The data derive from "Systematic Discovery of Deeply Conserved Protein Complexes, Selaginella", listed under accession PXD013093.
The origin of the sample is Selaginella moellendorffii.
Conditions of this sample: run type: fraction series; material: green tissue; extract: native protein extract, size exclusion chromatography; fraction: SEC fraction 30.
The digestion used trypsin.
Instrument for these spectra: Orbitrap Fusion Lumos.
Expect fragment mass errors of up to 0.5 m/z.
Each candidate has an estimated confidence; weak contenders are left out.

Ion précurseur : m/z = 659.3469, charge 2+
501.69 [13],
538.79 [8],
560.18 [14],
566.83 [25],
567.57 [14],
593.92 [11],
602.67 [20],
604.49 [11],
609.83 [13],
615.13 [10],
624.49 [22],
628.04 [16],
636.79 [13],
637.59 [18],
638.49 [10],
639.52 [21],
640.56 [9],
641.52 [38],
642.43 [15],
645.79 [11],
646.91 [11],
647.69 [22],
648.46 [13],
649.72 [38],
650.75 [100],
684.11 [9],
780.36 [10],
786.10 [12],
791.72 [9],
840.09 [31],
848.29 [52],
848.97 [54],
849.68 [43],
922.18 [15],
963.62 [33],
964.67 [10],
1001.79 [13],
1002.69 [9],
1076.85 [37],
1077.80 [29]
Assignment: IQLGDGSAMQVAK
Reliability: secure
Modifications: none
Molecular formula: C55H96N16O19S
Cleavages seen: 5 of 12
Precursor neutral mass: 1316.679 Da
Ion assignments:
501.69 [13] "n/a",
538.79 [8] "n/a",
560.18 [14] "n/a",
566.83 [25] "n/a",
567.57 [14] "b6-NH3",
593.92 [11] "n/a",
602.67 [20] "n/a",
604.49 [11] "n/a",
609.83 [13] "n/a",
615.13 [10] "n/a",
624.49 [22] "n/a",
628.04 [16] "n/a",
636.79 [13] "n/a",
637.59 [18] "n/a",
638.49 [10] "n/a",
639.52 [21] "n/a",
640.56 [9] "n/a",
641.52 [38] "n/a",
642.43 [15] "n/a",
645.79 [11] "n/a",
646.91 [11] "n/a",
647.69 [22] "y6",
648.46 [13] "n/a",
649.72 [38] "n/a",
650.75 [100] "prec-H2O++",
684.11 [9] "n/a",
780.36 [10] "n/a",
786.10 [12] "n/a",
791.72 [9] "y8",
840.09 [31] "n/a",
848.29 [52] "n/a",
848.97 [54] "n/a",
849.68 [43] "n/a",
922.18 [15] "n/a",
963.62 [33] "y10",
964.67 [10] "y10 isotope",
1001.79 [13] "b10",
1002.69 [9] "b10 isotope",
1076.85 [37] "y11",
1077.80 [29] "y11 isotope"